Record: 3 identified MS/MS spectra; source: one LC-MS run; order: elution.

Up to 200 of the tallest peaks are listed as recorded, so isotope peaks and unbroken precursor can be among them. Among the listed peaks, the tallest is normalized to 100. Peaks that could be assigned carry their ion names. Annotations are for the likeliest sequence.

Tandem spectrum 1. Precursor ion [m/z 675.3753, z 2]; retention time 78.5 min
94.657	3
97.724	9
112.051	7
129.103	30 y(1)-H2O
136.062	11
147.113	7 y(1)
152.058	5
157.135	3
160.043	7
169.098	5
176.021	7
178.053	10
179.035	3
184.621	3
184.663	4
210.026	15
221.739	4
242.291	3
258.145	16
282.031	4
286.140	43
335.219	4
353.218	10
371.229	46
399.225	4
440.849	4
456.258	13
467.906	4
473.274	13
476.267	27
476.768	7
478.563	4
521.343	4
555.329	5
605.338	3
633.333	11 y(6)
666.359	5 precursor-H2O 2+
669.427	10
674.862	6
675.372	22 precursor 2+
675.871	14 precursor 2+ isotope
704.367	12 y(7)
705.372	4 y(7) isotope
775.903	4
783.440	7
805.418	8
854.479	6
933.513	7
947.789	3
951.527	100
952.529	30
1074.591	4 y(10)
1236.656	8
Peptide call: KFKEIAAEQGTK - 0.90
Intensity explained: 18% | Bond coverage: 4 of 11 | Order not fixed by the main ion series: K1-F2, K3-I5, A7-T11

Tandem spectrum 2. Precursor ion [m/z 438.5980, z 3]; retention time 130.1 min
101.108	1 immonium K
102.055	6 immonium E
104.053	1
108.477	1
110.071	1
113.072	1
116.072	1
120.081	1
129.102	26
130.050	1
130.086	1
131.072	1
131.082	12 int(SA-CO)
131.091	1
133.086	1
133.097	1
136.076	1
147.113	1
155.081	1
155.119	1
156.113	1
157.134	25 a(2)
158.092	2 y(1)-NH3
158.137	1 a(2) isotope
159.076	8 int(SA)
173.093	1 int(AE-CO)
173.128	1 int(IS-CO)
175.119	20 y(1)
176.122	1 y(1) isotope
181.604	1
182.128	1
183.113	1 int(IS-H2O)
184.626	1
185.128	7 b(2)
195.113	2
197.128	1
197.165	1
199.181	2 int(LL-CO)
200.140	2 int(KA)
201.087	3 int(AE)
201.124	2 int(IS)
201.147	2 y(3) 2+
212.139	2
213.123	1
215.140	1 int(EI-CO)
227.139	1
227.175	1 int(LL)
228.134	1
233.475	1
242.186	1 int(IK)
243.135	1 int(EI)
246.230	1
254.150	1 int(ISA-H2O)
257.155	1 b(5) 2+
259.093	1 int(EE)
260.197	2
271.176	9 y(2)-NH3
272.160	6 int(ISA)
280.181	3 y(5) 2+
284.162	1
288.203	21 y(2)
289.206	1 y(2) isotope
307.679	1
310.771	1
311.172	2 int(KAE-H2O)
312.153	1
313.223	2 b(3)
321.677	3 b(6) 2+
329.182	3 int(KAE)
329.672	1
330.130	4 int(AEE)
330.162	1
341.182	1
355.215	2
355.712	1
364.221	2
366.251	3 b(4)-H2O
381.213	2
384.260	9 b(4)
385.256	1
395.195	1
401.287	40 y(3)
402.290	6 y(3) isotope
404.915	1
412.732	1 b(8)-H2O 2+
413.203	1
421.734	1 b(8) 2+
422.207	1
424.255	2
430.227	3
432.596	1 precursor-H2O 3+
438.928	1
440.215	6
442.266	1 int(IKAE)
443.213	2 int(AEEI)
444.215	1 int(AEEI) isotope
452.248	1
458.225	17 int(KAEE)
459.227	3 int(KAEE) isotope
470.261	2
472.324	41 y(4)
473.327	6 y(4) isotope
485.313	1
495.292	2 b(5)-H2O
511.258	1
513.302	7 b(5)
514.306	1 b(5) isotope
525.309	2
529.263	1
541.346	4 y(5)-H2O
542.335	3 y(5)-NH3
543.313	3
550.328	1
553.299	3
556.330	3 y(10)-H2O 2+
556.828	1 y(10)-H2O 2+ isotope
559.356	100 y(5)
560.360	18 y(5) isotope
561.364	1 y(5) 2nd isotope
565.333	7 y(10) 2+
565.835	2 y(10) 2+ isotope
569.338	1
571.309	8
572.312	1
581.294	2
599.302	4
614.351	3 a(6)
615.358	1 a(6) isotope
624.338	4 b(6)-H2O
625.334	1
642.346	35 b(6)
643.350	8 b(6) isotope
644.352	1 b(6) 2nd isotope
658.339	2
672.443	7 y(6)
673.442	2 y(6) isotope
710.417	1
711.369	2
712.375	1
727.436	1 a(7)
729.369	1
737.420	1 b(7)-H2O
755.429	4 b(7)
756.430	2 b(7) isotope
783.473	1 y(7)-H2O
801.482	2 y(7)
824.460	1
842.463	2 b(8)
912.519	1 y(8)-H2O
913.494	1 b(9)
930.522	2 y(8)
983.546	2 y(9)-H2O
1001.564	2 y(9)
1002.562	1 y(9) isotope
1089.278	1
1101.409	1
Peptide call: AIKAEEISALLR - 0.99
Intensity explained: 80% | Bond coverage: 10 of 11 | Protein: ATP synthase subunit alpha (atpA, P63675) | Organism: Staphylococcus aureus | Order not fixed by the main ion series: A1-I2

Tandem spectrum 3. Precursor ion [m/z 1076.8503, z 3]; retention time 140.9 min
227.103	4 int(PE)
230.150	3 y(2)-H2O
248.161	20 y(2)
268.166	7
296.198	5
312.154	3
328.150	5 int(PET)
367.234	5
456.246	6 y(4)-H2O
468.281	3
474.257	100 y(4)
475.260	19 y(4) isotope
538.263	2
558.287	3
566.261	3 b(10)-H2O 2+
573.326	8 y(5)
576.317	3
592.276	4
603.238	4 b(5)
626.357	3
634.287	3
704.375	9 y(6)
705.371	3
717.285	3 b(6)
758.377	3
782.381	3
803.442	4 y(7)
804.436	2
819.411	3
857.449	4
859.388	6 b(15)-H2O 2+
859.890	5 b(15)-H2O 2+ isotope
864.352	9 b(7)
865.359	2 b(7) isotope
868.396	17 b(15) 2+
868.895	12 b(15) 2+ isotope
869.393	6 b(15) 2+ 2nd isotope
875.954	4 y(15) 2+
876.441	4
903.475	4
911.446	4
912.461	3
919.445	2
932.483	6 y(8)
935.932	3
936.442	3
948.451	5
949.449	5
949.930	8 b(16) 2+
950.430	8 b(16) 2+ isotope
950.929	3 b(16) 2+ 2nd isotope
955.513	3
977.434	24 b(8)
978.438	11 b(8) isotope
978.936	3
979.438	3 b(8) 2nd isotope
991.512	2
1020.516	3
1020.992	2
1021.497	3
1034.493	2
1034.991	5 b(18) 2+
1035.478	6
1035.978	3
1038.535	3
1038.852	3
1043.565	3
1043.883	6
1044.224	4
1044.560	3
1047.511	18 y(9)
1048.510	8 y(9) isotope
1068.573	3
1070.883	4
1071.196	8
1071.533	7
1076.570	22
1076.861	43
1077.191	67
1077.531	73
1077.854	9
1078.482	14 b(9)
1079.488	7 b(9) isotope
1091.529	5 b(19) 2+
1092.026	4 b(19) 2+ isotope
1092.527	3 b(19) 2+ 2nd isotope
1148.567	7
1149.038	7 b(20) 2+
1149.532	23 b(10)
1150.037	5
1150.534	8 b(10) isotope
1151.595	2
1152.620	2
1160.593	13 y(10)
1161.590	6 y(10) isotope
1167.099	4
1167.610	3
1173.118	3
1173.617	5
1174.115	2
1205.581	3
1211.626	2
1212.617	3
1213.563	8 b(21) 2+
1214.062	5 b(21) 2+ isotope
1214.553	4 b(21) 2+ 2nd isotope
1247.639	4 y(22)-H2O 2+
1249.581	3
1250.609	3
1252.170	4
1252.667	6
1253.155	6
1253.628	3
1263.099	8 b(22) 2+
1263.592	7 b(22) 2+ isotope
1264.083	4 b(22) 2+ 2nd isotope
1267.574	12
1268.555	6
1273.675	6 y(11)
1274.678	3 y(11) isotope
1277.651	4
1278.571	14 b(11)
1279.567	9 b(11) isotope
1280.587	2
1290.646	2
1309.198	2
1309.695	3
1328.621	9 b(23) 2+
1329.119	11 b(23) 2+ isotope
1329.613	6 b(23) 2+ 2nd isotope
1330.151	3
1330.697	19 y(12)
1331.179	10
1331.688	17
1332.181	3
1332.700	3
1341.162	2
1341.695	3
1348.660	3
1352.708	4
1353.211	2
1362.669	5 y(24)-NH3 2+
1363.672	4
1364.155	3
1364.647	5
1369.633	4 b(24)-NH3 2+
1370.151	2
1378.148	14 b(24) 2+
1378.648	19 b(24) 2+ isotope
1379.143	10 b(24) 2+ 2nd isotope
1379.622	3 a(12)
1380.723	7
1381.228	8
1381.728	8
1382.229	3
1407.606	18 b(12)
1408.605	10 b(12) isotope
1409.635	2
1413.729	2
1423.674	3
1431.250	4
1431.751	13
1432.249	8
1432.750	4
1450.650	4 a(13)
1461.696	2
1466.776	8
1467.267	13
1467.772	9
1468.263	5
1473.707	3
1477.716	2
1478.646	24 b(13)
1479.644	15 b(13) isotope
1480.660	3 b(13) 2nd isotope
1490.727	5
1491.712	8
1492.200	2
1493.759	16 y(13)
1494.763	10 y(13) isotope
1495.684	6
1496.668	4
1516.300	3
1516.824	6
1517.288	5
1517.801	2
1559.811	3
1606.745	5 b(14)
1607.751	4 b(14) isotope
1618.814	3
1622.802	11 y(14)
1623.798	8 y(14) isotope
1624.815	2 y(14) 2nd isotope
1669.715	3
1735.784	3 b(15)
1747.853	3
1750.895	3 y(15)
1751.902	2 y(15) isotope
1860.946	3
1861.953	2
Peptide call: DTDRDNFLTAEEAKEYGLIDEVMVPETK - 0.99
Intensity explained: 51% | Bond coverage: 21 of 27 | Protein: ATP-dependent Clp protease proteolytic subunit (clpP, P63785) | Organism: Staphylococcus aureus | Order not fixed by the main ion series: D1-D5, P25-E26, T27-K28

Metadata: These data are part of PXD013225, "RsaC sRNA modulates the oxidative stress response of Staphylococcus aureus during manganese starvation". The sample under study is from Staphylococcus aureus. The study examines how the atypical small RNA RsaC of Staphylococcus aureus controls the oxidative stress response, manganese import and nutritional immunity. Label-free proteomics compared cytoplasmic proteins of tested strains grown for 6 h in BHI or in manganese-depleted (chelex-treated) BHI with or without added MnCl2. Recorded for this sample: material: cytoplasmic proteins; method: label-free nanoLC-MS/MS. Protease for the digest: trypsin.